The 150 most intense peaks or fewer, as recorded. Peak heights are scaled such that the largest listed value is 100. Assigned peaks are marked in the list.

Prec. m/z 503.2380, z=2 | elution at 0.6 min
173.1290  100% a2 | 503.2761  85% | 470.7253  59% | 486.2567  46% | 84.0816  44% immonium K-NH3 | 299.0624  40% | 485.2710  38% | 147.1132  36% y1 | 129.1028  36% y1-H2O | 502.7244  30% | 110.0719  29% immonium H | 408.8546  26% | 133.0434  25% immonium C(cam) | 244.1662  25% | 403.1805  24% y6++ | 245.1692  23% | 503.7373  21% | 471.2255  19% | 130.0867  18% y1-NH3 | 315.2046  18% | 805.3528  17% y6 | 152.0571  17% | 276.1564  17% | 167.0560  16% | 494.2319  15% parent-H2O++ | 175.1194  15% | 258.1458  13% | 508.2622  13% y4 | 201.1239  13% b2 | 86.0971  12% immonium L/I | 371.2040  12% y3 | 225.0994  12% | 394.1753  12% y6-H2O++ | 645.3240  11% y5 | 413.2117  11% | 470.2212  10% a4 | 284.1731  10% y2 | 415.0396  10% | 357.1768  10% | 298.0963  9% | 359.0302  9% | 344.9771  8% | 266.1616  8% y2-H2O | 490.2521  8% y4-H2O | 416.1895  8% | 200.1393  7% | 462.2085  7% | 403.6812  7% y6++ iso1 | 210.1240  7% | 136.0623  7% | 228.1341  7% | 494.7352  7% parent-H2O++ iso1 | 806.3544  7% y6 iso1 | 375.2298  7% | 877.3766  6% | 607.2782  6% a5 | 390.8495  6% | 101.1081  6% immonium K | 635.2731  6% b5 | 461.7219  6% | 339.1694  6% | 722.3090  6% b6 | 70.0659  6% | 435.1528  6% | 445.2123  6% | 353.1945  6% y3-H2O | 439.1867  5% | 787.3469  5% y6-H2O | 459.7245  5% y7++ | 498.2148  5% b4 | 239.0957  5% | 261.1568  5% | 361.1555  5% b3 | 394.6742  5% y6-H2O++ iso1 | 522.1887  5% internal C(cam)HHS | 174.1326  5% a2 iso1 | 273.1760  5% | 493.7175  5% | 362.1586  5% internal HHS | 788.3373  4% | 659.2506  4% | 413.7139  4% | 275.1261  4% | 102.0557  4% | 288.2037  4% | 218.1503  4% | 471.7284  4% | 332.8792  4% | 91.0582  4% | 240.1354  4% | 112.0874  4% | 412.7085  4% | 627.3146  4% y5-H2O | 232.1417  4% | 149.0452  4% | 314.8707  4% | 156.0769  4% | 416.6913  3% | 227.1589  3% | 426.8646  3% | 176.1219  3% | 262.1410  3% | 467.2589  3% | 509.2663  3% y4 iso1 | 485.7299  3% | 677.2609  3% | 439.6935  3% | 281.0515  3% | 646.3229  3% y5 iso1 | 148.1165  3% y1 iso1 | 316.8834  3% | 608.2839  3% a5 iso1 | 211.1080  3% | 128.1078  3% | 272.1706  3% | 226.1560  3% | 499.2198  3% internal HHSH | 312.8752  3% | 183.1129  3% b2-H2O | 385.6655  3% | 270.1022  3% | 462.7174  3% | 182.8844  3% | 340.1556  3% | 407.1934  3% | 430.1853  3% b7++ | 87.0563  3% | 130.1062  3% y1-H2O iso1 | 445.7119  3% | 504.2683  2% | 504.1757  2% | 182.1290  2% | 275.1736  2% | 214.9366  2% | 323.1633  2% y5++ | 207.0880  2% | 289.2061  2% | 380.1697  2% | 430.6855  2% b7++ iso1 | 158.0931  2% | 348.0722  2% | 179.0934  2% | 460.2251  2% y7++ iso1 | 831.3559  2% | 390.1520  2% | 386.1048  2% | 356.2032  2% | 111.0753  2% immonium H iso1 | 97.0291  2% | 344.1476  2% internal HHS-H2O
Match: SIC(cam)HHSHK - 0.99
Mods: carbamidomethylation on C3; Chemical formula: C41H64N16O12S; Precursor mass error: +0.4 ppm; From protein: Rho GTPase-activating protein 17 (ARHGAP17, Q68EM7); Residues the ladder does not order: none

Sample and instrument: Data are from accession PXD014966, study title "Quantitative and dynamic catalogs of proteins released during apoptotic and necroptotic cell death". Biological source: Homo sapiens. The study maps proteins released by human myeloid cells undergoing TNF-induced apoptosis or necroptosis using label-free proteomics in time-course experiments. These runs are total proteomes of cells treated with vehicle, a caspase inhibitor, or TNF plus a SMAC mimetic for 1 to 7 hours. Conditions of this sample: time: 3 h; method: label-free. Protein cleavage by trypsin. Fragmentation by HCD.